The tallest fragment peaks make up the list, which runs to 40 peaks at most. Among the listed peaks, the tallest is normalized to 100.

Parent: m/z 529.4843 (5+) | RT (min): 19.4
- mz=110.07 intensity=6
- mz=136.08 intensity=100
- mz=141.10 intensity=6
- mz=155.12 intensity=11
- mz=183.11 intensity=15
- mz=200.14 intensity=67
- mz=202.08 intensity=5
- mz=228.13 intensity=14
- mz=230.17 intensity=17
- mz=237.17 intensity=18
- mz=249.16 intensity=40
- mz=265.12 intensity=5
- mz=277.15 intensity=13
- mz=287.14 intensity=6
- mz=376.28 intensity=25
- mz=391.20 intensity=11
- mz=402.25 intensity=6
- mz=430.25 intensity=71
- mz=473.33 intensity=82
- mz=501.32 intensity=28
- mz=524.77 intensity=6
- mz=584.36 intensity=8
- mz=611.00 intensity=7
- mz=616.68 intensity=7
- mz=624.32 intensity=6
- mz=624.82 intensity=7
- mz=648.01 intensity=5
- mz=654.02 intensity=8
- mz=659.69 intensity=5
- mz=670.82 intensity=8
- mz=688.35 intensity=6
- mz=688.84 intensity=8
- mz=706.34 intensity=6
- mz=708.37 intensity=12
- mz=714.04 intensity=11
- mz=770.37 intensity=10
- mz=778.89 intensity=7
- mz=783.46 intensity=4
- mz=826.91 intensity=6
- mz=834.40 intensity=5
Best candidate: NLYLYEGTEHK[TMT6plex]HEAQQPK[TMT6plex] (strong, 90%)
Molecular formula: C113[13C]8H185N29[15N]2O35; Calculated monoisotopic mass: 2642.3858 Da; Observed mass: 2642.385 Da; Order not fixed by the main ion series: N1-L2, G7-Q16
Assignments:
- mz=110.07 intensity=6 label=H immonium
- mz=136.08 intensity=100 label=Y immonium
- mz=141.10 intensity=6 label=?
- mz=155.12 intensity=11 label=?
- mz=183.11 intensity=15 label=?
- mz=200.14 intensity=67 label=a(2)
- mz=202.08 intensity=5 label=?
- mz=228.13 intensity=14 label=b(2)
- mz=230.17 intensity=17 label=whole tag
- mz=237.17 intensity=18 label=y(2)^2
- mz=249.16 intensity=40 label=int(LY-CO)
- mz=265.12 intensity=5 label=?
- mz=277.15 intensity=13 label=int(LY)
- mz=287.14 intensity=6 label=?
- mz=376.28 intensity=25 label=y(1)
- mz=391.20 intensity=11 label=b(3)
- mz=402.25 intensity=6 label=?
- mz=430.25 intensity=71 label=?
- mz=473.33 intensity=82 label=y(2)
- mz=501.32 intensity=28 label=?
- mz=524.77 intensity=6 label=?
- mz=584.36 intensity=8 label=y(3)-NH3
- mz=611.00 intensity=7 label=?
- mz=616.68 intensity=7 label=y(12)^3
- mz=624.32 intensity=6 label=?
- mz=624.82 intensity=7 label=?
- mz=648.01 intensity=5 label=?
- mz=654.02 intensity=8 label=?
- mz=659.69 intensity=5 label=y(13)^3
- mz=670.82 intensity=8 label=?
- mz=688.35 intensity=6 label=?
- mz=688.84 intensity=8 label=?
- mz=706.34 intensity=6 label=?
- mz=708.37 intensity=12 label=?
- mz=714.04 intensity=11 label=y(14)^3
- mz=770.37 intensity=10 label=?
- mz=778.89 intensity=7 label=?
- mz=783.46 intensity=4 label=y(5)-NH3
- mz=826.91 intensity=6 label=?
- mz=834.40 intensity=5 label=?

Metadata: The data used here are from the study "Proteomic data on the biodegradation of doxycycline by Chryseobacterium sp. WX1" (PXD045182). The sample under study is from Chryseobacterium sp. P567. Sample details: strain: WX1; material: cells; time: 24 h; medium: doxycycline degradation medium. Digestion enzyme: trypsin. Setup: Orbitrap Exploris 480, HCD.